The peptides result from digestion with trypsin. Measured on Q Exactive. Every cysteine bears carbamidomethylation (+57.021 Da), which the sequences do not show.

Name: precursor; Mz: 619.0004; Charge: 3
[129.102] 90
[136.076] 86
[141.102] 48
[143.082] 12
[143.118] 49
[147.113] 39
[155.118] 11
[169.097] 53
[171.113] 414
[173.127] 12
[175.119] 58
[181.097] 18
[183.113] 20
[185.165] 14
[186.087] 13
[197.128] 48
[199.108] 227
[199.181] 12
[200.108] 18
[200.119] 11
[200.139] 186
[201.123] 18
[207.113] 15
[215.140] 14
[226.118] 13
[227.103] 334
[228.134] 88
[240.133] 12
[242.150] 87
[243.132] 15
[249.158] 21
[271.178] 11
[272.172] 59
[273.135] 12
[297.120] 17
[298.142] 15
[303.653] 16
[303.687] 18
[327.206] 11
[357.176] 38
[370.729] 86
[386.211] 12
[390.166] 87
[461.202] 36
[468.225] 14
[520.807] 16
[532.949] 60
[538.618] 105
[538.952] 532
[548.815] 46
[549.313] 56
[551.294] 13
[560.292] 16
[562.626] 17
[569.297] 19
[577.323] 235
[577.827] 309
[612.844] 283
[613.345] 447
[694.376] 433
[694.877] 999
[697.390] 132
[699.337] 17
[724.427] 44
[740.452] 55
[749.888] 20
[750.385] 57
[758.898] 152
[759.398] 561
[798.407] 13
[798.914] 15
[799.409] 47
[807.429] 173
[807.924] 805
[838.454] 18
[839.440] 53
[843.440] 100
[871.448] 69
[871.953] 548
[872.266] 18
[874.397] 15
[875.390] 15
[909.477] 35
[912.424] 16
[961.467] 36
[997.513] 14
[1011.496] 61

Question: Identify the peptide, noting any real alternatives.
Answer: IGAPEYAGGLADVVRNPR
Probability: 99%
Could also be: nothing close

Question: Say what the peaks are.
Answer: 694.38 is y13++, 171.11 is b2, 577.83 is y11++ isotope, 612.84 is y12++, 577.32 is y11++, 807.43 is y15++, 758.90 is y14++, 538.62 is y15+++, 228.13 is int. GGL, 242.15 is b3, 390.17 is int. PEY, 370.73 is y6++, 136.08 is Imm-Y, 871.45 is y17++, 272.17 is y2, 175.12 is y1, 750.39 is y14-NH3++, 549.31 is y10++ isotope, 740.45 is y6, 143.12 is a2, 548.82 is y10++, 357.18 is int. GLAD, 461.20 is int. APEY, 749.89 is y14-H2O++, 838.45 is y7-NH3, 298.14 is int. APE, 798.91 is y15-NH3++, 186.09 is int. AGG, 226.12 is int. GAP, 386.21 is y3